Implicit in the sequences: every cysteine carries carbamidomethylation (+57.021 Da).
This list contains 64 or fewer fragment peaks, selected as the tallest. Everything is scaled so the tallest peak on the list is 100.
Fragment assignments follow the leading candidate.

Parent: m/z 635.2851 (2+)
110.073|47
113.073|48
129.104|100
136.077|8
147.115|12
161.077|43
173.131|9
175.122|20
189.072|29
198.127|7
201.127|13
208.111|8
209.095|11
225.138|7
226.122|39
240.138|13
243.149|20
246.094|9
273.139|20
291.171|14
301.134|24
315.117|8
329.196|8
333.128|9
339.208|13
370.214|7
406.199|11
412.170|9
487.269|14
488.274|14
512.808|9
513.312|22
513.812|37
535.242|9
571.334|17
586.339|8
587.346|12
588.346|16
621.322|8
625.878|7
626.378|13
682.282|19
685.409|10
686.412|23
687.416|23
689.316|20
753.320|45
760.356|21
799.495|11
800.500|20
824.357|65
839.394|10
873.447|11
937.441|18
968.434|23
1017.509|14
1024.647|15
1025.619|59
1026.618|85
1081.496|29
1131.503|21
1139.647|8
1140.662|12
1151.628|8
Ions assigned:
mz,ion
147.115,y1 +K
291.171,y3 +GS
406.199,y4 +N[Deamidated]
535.242,y5 +E
682.282,y6 +M[Oxidation]
753.320,y7 +A
824.357,y8 +A
937.441,y9 +L
1081.496,y11 +GS
189.072,b2 +GM
246.094,b3 +G
333.128,b4 +S
129.104,y1-H2O
689.316,y7-CH4SO
760.356,y8-CH4SO
873.447,y9-CH4SO
315.117,b4-H2O
161.077,a2
Possible peptides: {"GMGSLAAM[Oxidation]EN[Deamidated]GSK": "99%"}
PTMs: oxidation on M8 and deamidation on N10; Molecular formula: C49H84N14O21S2; Theoretical neutral mass: 1268.5377 Da; Measured neutral mass: 1268.556 Da; Residues the ladder does not order: G1-M2, G11-S12

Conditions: Sample conditions: material: bacterial cells; medium: meat simulation medium; time: exponential growth phase. enzyme=trypsin. The instrument in this experiment was Q Exactive HF-X; ions were fragmented by HCD.